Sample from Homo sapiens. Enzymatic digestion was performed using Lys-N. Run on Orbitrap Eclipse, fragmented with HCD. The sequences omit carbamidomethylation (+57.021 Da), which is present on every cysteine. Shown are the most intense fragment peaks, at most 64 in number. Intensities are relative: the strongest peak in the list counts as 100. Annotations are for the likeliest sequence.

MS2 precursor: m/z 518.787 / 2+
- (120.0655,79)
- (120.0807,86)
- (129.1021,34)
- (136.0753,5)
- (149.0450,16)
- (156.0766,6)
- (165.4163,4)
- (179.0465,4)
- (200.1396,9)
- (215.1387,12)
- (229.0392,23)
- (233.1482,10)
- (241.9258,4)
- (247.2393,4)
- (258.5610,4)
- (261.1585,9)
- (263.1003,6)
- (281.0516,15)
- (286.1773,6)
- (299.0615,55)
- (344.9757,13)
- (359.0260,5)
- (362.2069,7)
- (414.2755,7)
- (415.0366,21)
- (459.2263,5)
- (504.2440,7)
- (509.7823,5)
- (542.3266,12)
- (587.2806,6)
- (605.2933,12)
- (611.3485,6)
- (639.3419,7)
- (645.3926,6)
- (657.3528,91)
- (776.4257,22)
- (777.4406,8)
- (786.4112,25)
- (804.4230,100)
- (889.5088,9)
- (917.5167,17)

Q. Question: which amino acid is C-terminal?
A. T, that is, threonine.

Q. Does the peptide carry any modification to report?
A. No modification to report.

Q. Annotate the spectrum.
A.
  120.0655 y1
  233.1482 y2
  200.1396 b2
  414.2755 b4
  542.3266 b6
  657.3528 b7
  804.4230 b8
  917.5167 b9
  215.1387 y2-H2O
  362.2069 y3-H2O
  605.2933 y6-H2O
  639.3419 b7-H2O
  786.4112 b8-H2O
  776.4257 a8
  889.5088 a9
  509.7823 prec-H2O++
  261.1585 int. FL
  263.1003 int. DF
  286.1773 int. ATI
  120.0807 F immonium

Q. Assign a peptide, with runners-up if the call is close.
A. KATIGADFLT, probability 99%

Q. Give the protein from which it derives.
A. Ras-related protein Rab-7a (RAB7A, P51149), residues 38 to 47.